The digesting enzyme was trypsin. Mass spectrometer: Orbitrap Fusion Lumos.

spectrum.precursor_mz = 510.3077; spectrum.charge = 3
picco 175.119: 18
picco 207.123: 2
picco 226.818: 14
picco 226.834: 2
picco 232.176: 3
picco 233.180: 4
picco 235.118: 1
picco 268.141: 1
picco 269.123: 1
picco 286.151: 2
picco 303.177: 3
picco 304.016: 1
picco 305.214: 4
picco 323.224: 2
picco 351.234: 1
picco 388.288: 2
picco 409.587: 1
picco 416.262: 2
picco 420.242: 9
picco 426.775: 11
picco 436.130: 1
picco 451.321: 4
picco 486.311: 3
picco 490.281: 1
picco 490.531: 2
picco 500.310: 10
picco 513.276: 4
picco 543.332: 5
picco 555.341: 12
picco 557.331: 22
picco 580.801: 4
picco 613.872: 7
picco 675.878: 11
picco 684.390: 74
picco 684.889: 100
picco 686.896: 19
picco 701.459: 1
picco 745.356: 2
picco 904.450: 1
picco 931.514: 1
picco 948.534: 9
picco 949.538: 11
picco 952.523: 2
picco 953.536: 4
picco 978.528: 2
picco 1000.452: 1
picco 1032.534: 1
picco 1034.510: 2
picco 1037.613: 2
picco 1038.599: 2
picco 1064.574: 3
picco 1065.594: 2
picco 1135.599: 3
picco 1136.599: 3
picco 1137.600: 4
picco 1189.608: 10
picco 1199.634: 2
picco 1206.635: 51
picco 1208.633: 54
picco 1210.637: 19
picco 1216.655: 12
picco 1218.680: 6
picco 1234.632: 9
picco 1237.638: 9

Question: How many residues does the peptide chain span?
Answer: Number of residues: 7.

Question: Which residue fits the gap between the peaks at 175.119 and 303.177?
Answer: A gap of 128.058 fits glutamine (Q), residue mass 128.059.

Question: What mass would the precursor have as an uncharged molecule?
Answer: 1527.901 Da, from (m/z − 1.00728) × 3.

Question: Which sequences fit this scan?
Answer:
  [TMTpro]-DK[TMTpro]FNLQR (0.99)

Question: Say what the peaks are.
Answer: {"175.119": "y1", "286.151": "y2-NH3", "303.177": "y2", "305.214": "intact tag", "416.262": "y3", "420.242": "b1", "426.775": "b2(2+)", "500.310": "b3(2+)", "513.276": "y4-NH3", "555.341": "y6(2+)", "557.331": "b4(2+)", "613.872": "b5(2+)"}

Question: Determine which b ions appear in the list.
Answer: b1, b2, b3, b4 and b5.

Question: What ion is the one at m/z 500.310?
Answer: m/z 500.310 is due to b3(2+), that is, the first 3 residues (DKF), charge 2+.

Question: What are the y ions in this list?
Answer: y1, y2, y3 and y6.